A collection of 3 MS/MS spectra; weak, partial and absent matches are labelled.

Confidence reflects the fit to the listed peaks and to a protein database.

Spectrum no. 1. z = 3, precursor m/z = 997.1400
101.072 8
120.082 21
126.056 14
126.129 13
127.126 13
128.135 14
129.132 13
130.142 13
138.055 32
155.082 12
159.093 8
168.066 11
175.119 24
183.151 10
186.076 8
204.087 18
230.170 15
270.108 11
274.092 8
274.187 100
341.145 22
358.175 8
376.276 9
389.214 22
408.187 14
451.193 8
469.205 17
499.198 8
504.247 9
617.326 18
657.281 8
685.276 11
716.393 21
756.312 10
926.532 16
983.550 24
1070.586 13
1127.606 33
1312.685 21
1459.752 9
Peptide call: QLGC[Carbamidomethyl]GWAMSAPGNAQFGQGSGPIVLDDVR at M+1, 0.55; else QLGC[Carbamidomethyl]GWAMSAPGN[Deamidated]AQFGQGSGPIVLDDVR, 0.15; else Q[Deamidated]LGC[Carbamidomethyl]GWAMSAPGNAQFGQGSGPIVLDDVR, 0.10; else QLGC[Carbamidomethyl]GWAMSAPGNAQ[Deamidated]FGQGSGPIVLDDVR, 0.05
Protein's organism: Homo sapiens
Observed mass: 2988.398 Da (M+1 peak)
Annotation (best match):
101.072 8 a1
120.082 21 imm. F
126.056 14 ?
126.129 13 ?
127.126 13 ?
128.135 14 ?
129.132 13 ?
130.142 13 ?
138.055 32 ?
155.082 12 internal-PG
159.093 8 imm. W
168.066 11 ?
175.119 24 y1
183.151 10 ?
186.076 8 ?
204.087 18 ?
230.170 15 ?
270.108 11 ?
274.092 8 ?
274.187 100 y2
341.145 22 ?
358.175 8 ?
376.276 9 ?
389.214 22 y3
408.187 14 ?
451.193 8 ?
469.205 17 ?
499.198 8 b5-NH3
504.247 9 ?
617.326 18 y5
657.281 8 ?
685.276 11 b6-NH3
716.393 21 y6
756.312 10 b7-NH3
926.532 16 y8
983.550 24 y9
1070.586 13 y10
1127.606 33 y11
1312.685 21 y13
1459.752 9 y14

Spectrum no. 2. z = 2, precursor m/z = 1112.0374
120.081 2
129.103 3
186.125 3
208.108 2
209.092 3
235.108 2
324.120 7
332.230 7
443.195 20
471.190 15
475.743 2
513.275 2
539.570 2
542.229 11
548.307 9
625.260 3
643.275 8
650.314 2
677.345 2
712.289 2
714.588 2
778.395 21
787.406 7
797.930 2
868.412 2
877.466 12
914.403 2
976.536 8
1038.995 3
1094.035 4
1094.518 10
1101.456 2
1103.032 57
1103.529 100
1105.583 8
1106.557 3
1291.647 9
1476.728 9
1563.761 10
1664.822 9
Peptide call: QPDFATSGQWEVVTESEGKK, 0.99
Mods: none
Bond coverage: 13 of 19
Protein's organism: Homo sapiens
Observed mass: 2222.060 Da
Stretches of unproven order: Q1-F4, G8-Q9, S16-E17, G18-K19
Annotation:
120.081 2 imm. F
129.103 3 y1-H2O
186.125 3 internal-GK
208.108 2 b2-H2O
209.092 3 b2-NH3
235.108 2 ?
324.120 7 b3-NH3
332.230 7 y3
443.195 20 ?
471.190 15 b4-NH3
475.743 2 ?
513.275 2 ?
539.570 2 ?
542.229 11 b5-NH3
548.307 9 y5
625.260 3 ?
643.275 8 b6-NH3
650.314 2 ?
677.345 2 y6
712.289 2 ?
714.588 2 ?
778.395 21 y7
787.406 7 ?
797.930 2 ?
868.412 2 y16++
877.466 12 y8
914.403 2 b9-H2O
976.536 8 y9
1038.995 3 b19++
1094.035 4 ?
1094.518 10 ?
1101.456 2 b10-NH3
1103.032 57 precursor-H2O++
1103.529 100 precursor-NH3++
1105.583 8 y10
1106.557 3 ?
1291.647 9 y11
1476.728 9 y13
1563.761 10 y14
1664.822 9 y15

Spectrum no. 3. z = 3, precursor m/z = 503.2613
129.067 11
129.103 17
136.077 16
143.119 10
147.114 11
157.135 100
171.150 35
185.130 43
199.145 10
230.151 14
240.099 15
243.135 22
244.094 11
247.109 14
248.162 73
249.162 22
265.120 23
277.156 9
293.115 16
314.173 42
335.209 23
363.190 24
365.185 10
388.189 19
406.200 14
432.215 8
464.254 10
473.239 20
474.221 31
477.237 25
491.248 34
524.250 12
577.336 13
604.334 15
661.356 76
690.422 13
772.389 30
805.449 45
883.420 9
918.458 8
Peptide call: AIEYLEQGIQDTK, 0.99
Mods: none
Bond coverage: 10 of 12
Protein's organism: Homo sapiens
Observed mass: 1506.762 Da
Stretches of unproven order: A1-I2, E6-Q7
Annotation:
129.067 11 ?
129.103 17 y1-H2O
136.077 16 imm. Y
143.119 10 ?
147.114 11 y1
157.135 100 a2
171.150 35 ?
185.130 43 b2
199.145 10 ?
230.151 14 y2-H2O
240.099 15 ?
243.135 22 internal-IE
244.094 11 internal-QD
247.109 14 ?
248.162 73 y2
249.162 22 internal-YL-CO
265.120 23 internal-EY-CO
277.156 9 internal-YL
293.115 16 internal-EY
314.173 42 b3
335.209 23 ?
363.190 24 y3
365.185 10 ?
388.189 19 internal-IEY-H2O
406.200 14 internal-IEY
432.215 8 ?
464.254 10 ?
473.239 20 y4-H2O
474.221 31 y4-NH3
477.237 25 b4
491.248 34 y4
524.250 12 ?
577.336 13 ?
604.334 15 y5
661.356 76 y6
690.422 13 ?
772.389 30 y7-NH3
805.449 45 ?
883.420 9 ?
918.458 8 y8

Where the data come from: Derived from Homo sapiens. The enzyme used for digestion was trypsin. The experiment used HCD for fragmentation.